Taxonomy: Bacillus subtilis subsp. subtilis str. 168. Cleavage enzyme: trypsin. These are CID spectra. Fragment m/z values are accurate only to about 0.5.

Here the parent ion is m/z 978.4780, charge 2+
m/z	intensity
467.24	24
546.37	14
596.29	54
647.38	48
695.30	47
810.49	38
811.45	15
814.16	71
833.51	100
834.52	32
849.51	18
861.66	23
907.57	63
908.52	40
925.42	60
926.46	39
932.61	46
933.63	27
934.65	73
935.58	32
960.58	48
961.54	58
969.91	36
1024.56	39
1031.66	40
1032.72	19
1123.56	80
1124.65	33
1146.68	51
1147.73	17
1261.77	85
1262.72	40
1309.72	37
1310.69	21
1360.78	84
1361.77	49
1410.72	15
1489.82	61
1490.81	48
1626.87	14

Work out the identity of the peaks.
b5 (467.24), y6 (546.37), b6 (596.29), y7 (647.38), b7 (695.30), b8 (810.49), b8 M+1 (811.45), y15++ (814.16), y8 (833.51), y8 M+1 (834.52), y16++ (849.51), b9 (925.42), b9 M+1 (926.46), y9 (932.61), y9 M+1 (933.63), precursor-H2O++ (969.91), b10 (1024.56), y10 (1031.66), y10 M+1 (1032.72), b11 (1123.56), b11 M+1 (1124.65), y11 (1146.68), y11 M+1 (1147.73), y12 (1261.77), y12 M+1 (1262.72), b12 (1309.72), b12 M+1 (1310.69), y13 (1360.78), y13 M+1 (1361.77), b13 (1410.72), y14 (1489.82), y14 M+1 (1490.81), y15 (1626.87)

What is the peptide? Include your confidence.
SGNAHEVDDVVWTTAGGIK
How sure: high